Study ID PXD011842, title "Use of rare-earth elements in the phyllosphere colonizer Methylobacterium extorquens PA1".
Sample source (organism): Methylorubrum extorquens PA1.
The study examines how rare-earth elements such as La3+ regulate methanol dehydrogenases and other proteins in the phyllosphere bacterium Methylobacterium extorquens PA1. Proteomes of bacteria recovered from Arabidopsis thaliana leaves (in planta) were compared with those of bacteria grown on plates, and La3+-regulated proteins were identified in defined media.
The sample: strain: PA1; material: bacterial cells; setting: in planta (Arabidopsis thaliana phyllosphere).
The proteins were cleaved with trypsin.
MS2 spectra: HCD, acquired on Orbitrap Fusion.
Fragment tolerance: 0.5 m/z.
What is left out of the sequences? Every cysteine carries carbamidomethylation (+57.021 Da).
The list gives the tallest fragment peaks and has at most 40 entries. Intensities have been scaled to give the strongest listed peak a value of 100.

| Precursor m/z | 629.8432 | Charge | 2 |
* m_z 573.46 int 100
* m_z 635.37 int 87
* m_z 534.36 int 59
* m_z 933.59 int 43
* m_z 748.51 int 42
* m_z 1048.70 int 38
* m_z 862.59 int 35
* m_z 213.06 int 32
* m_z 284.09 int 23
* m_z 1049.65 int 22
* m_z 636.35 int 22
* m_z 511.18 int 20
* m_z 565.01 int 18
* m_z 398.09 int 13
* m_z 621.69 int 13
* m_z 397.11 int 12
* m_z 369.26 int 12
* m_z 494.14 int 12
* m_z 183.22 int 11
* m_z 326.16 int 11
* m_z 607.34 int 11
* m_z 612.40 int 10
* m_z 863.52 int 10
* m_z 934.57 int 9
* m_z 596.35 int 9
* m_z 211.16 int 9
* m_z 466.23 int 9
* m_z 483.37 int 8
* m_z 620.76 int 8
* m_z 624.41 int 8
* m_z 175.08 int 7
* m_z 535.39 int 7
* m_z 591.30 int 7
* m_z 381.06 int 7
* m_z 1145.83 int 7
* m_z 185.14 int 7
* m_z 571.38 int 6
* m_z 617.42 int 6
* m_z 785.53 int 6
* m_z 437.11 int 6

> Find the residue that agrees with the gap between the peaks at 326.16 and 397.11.
Observed difference: 70.95. Matching residue: alanine (A). Residue mass: 71.04.

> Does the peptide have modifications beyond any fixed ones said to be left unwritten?
No reportable modification.

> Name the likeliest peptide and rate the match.
LPDANITPVYR, probability 99%

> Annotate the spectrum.
  175.08 y1 +R
  437.11 y3 +VY
  534.36 y4 +P
  635.37 y5 +T
  748.51 y6 +I
  862.59 y7 +N
  933.59 y8 +A
  1048.70 y9 +D
  1145.83 y10 +P
  573.46 y10²⁺
  211.16 b2 +LP
  326.16 b3 +D
  397.11 b4 +A
  511.18 b5 +N
  624.41 b6 +I
  617.42 y5-H2O
  494.14 b5-NH3
  607.34 b6-NH3
  183.22 a2
  369.26 a4
  483.37 a5
  596.35 a6
  620.76 p-H2O²⁺
  535.39 y4+i
  636.35 y5+i
  863.52 y7+i
  934.57 y8+i
  1049.65 y9+i

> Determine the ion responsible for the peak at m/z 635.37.
Peak at m/z 635.37, assigned y5: the last 5 residues (TPVYR), charge 1+.